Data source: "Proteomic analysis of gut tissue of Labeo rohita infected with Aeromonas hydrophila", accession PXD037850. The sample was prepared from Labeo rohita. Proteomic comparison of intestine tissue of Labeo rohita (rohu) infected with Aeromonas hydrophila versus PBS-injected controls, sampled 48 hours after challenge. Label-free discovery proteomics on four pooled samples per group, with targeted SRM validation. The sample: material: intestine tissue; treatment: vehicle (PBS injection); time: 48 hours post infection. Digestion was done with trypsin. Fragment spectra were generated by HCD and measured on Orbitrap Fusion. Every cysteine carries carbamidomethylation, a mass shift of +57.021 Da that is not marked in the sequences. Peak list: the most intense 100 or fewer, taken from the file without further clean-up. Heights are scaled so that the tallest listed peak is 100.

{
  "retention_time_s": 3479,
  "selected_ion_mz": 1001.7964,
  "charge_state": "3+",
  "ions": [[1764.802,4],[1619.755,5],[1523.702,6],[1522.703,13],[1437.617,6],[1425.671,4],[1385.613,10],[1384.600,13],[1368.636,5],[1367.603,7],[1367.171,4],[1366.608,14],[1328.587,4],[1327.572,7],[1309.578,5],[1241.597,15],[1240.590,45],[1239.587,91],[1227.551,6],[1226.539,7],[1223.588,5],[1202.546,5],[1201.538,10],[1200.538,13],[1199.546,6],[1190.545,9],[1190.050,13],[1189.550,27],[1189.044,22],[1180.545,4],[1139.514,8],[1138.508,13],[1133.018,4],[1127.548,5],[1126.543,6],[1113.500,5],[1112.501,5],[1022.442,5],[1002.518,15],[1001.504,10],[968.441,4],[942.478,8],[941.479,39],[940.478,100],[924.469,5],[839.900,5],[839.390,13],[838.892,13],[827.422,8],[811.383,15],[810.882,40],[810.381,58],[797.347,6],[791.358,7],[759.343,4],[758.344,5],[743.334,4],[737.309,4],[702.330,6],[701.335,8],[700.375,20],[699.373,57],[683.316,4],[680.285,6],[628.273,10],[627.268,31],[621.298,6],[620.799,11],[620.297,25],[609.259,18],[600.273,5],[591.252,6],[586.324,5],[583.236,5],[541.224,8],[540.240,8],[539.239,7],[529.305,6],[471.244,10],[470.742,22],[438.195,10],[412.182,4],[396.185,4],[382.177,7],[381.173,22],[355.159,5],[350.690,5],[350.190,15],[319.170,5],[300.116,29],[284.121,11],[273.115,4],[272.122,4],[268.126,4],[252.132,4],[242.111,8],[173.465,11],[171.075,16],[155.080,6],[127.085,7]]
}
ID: GSAGPP(ox)GSP(ox)GPQGFTGPPGEP(ox)GEP(ox)GAP(ox)GPLGSR (more likely than not, 70%); or another sequence or form (less likely, 30%)
Fragment matches:
127.09  GP-CO internal
155.08  GP internal
171.08  P(ox)G internal
242.11  P(ox)GA internal
252.13  GPP internal
268.13  GPP(ox) internal
273.12  b4
284.12  PGE internal
300.12  GEP(ox) internal
319.17  y3
350.19  y7(2+)
350.69  y7(2+) M+1
355.16  PP(ox)GS internal
381.17  PPGE internal
382.18  PPGE internal M+1
396.19  P(ox)GPQ internal
412.18  P(ox)GAP(ox)G internal
470.74  y10(2+)
471.24  y10(2+) M+1
529.31  y5
540.24  b7
541.22  P(ox)GEP(ox)GA internal
583.24  PGEP(ox)GE internal
586.32  y6
600.27  P(ox)GPQGF internal
609.26  b8-H2O
620.30  y13(2+)
620.80  y13(2+) M+1
621.30  y13(2+) M+2
627.27  b8
628.27  b8 M+1
699.37  y7
700.38  y7 M+1
797.35  b10
810.38  y17(2+)
810.88  y17(2+) M+1
811.38  y17(2+) M+2
827.42  y9
838.89  y18(2+)
839.39  y18(2+) M+1
940.48  y10
941.48  y10 M+1
942.48  y10 M+2
1022.44  b12
1126.54  y12
1127.55  y12 M+1
1180.55  y25-NH3(2+)
1189.04  y25(2+)
1189.55  y25(2+) M+1
1190.05  y25(2+) M+2
1190.55  y25(2+) M+3
1226.54  b14
1227.55  b14 M+1
1239.59  y13
1240.59  y13 M+1
1241.60  y13 M+2
1309.58  b15-H2O
1327.57  b15
1366.61  b16-H2O
1367.60  b16-H2O M+1
1368.64  y14
1384.60  b16
1385.61  b16 M+1
1425.67  y15
1522.70  y16
1523.70  y16 M+1
1619.76  y17